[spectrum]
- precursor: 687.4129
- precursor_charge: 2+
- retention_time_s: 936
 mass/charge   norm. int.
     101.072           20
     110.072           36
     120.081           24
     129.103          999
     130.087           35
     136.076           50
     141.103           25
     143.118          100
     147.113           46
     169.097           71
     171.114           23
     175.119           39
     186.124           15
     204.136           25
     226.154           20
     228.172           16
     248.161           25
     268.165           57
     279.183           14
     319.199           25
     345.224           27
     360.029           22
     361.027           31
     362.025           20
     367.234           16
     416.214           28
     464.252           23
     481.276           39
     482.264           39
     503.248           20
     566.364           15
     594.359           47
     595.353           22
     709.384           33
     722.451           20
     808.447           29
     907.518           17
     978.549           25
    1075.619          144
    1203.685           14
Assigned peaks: y1 +K 147.11, y2 +T 248.16, y3 +A 319.20, y4 +Y 482.26, y5 +I 595.35, y6 +N 709.38, y7 +V 808.45, y8 +V 907.52, y9 +A 978.55, y10 +P 1075.62, b2 +AV 171.11, b6 566.36, y1-H2O 129.10, y1-NH3 130.09, y4-H2O 464.25, y9-NH3^2 481.28, a2 143.12, internal-PAV 268.17, internal-PAVV 367.23, internal-PAVVNI 594.36, imm Y 136.08
Call: AVKPAVVNIYATK (prob. 99%)
Cleavages seen: 11 of 12
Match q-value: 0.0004
Protein match: Putative periplasmic serine endoprotease DegP-like (NITMOv2_3472, A0A0K2GG75)
Protein's organism: Nitrospira moscoviensis
Stretches of unproven order: A1-V2

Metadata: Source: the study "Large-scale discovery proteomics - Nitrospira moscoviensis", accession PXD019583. Sample source (organism): Nitrospira moscoviensis. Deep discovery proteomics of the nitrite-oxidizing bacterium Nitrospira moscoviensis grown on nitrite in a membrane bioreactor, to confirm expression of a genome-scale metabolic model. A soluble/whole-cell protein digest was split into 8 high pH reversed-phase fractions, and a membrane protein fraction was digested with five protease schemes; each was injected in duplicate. The digest was prepared with trypsin. MS instrument: Q Exactive.